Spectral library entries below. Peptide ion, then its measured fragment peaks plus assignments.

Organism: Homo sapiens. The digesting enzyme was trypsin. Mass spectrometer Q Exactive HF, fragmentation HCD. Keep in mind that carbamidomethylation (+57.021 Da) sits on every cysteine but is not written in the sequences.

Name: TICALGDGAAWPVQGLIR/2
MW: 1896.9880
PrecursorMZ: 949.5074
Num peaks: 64
133.044 18 imm. C(cam)
136.077 18
143.118 7
147.114 14
159.092 11 imm. W
175.119 25 y1+
183.149 8
185.165 8
187.145 21 a2+
201.125 9
204.083 9
215.140 25 b2+
226.120 11
232.076 25 CA internal
262.087 10
288.206 9 y2+
315.112 17
333.127 10
345.159 23 ICA internal
355.202 17
375.169 22 b3+
389.183 9
416.167 12
428.195 23 b4-H2O+
434.176 8
446.210 29 b4+
458.305 11 y4+
541.281 11 b5-H2O+
543.247 7
563.236 9
586.368 8 y5+
598.311 9 b6-H2O+
664.353 10
782.493 100 y7+
914.458 7
920.458 8
931.466 9
932.463 12
940.488 10 prec-H2O++
941.477 8
968.566 39 y8+
982.524 9
993.490 10
1036.545 11
1039.600 36 y9+
1069.558 10
1110.629 18 y10+
1150.595 11
1167.670 38 y11+
1168.657 24
1169.620 15
1182.627 11
1207.637 55
1208.624 9
1265.659 8 y12-NH3+
1282.691 33 y12+
1320.715 28
1321.689 10 y13-H2O+
1339.719 93 y13+
1452.783 21 y14+
1454.738 9
1467.771 13
1523.822 11 y15+
1568.787 10
Conf.: 0.99

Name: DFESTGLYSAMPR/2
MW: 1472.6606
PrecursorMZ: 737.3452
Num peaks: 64
102.056 21 imm. E
104.054 39 imm. M
110.072 21
120.082 100 imm. F
129.103 32
136.076 83 imm. Y
143.119 45
147.113 25
171.114 52
173.129 19
175.119 24 y1+
193.097 19
201.124 29
217.084 16
221.091 24
228.137 26
233.115 59
235.108 75 a2+
244.166 36
263.101 30 b2+
272.176 22 y2+
279.098 33
284.205 22
289.153 22
304.130 32 YSA-H2O internal
313.228 18
315.210 16
322.140 17 YSA internal
334.180 20 GLY internal
336.121 48
341.223 39
363.204 17
386.229 14
389.218 20
390.209 15
391.200 48
392.212 24
396.180 18
402.238 14
403.233 16
404.216 29
435.178 16
449.205 51
453.201 15
476.289 39
504.285 17
561.289 26 y5+
566.288 32
567.289 36
664.363 20
724.352 39 y6+
774.446 14
779.375 30
827.466 31
878.444 37
887.492 16
888.497 33
894.452 44 y8+
926.527 30
927.516 15
987.561 20
995.500 24 y9+
1082.538 32 y10+
1142.605 29
Conf.: 0.99